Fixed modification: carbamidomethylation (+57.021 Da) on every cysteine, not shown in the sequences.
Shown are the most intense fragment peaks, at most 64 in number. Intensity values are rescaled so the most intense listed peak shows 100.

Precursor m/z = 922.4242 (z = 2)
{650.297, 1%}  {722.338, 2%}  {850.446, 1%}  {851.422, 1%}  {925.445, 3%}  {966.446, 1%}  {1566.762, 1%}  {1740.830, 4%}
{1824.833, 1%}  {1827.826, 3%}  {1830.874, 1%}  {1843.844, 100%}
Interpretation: YDGKWEVDEMK[hydroxyisobutyryl]ETK (prob. 30%) / YDGKWEVDEMKETK[hydroxyisobutyryl] (prob. 5%) / anything else (prob. 65%)
Precursor neutral mass: 1842.834 Da
Interpreted peaks (first sequence):
* 1843.84 = prec
* 851.42 = y6
* 966.45 = y7
* 650.30 = b5

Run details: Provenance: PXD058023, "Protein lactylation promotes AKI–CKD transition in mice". The sample was obtained from Mus musculus. Sample conditions: material: kidney. The digest was prepared with trypsin. Note that the instrument was timsTOF Pro. Multiply charged fragments may be listed at their singly charged m/z, since the data were charge-deconvoluted.